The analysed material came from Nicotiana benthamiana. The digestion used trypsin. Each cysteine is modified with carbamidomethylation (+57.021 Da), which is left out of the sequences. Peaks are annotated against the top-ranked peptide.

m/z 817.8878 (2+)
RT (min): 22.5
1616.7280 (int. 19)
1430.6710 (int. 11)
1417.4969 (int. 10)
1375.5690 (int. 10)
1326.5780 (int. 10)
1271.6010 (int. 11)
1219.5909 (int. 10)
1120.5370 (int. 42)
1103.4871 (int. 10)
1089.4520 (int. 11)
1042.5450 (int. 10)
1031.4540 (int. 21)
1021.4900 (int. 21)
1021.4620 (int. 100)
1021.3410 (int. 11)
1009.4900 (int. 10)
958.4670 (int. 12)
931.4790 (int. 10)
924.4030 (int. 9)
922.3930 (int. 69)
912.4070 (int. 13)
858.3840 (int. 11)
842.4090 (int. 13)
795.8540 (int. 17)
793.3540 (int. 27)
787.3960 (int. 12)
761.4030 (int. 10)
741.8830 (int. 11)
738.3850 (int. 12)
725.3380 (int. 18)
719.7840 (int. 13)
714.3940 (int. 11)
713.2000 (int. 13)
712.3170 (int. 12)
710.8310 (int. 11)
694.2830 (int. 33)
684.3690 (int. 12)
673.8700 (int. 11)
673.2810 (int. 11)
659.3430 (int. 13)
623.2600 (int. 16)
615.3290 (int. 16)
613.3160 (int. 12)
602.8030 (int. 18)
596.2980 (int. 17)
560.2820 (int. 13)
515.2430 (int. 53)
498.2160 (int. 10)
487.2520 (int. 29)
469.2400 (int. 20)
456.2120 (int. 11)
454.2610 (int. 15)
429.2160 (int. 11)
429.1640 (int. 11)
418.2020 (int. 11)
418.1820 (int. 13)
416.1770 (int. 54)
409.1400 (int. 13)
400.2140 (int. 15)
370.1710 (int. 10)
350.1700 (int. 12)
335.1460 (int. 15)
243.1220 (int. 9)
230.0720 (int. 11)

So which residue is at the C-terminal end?
R, arginine.

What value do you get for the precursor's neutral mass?
1633.761 Da = 2 × (m/z − 1.00728).

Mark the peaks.
* 418.2020 = y4
* 694.2830 = y6 +M[Oxidation]E
* 793.3540 = y7 +V
* 922.3930 = y8 +E
* 1021.4620 = y9 +V
* 1120.5370 = y10 +V
* 1219.5909 = y11 +V
* 416.1770 = b4
* 515.2430 = b5 +V
* 842.4090 = b8 +VVE
* 1103.4871 = y10-NH3
* 1430.6710 = y13-H2O
* 498.2160 = b5-NH3
* 596.2980 = b6-H2O
* 487.2520 = a5

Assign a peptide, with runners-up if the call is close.
SVNDVVVEVM[Oxidation]EGDAR, probability 99%

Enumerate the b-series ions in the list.
b4, b5 and b8.

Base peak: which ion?
m/z 1021.4620 represents y9, namely the last 9 residues (VEVMEGDAR), charge 1+.

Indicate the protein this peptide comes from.
Universal stress protein A-like protein (LOC104244169, A0A1U7Y7A6, Nicotiana sylvestris), residues 95 to 109.